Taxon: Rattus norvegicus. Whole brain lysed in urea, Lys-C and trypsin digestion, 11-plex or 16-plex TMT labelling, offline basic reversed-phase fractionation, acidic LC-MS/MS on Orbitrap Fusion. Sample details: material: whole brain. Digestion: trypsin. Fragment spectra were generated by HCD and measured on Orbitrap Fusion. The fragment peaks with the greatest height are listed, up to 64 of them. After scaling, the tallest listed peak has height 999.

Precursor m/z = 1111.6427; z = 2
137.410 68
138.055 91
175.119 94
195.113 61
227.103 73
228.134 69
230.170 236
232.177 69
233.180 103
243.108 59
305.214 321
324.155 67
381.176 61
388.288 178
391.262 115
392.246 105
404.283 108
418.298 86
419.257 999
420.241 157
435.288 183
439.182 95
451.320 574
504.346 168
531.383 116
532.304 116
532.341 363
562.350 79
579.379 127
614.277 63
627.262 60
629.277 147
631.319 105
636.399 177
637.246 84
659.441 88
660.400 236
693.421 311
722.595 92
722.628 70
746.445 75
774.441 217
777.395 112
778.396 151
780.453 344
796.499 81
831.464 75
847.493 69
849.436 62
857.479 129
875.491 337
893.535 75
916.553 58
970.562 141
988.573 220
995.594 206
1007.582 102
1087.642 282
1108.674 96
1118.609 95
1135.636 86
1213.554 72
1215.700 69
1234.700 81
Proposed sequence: (+304.21)-NIQNTLVQNLSGGQK(+304.21), probability 99%
Formula: C83[13C]14H166N24[15N]4O30
Calculated monoisotopic mass: 2221.2676 Da
Share of listed intensity explained: 62%
Cleavages seen: 14 of 14
Measured neutral mass: 2221.271 Da
Ions assigned: VQ internal (228.13); QN internal (243.11); tag ion (305.21); a1+ (391.26); b1+ (419.26); y1+ (451.32); a2+ (504.35); b2+ (532.34); y2-NH3+ (562.35); y2+ (579.38); y3+ (636.40); b3+ (660.40); y4+ (693.42); a4+ (746.45); b4+ (774.44); y5+ (780.45); a5+ (847.49); b5-H2O+ (857.48); b5+ (875.49); y6+ (893.54); b6-H2O+ (970.56); b6+ (988.57); y7+ (1007.58); b7+ (1087.64); y8-NH3+ (1118.61); y8+ (1135.64); b8+ (1215.70); y9+ (1234.70)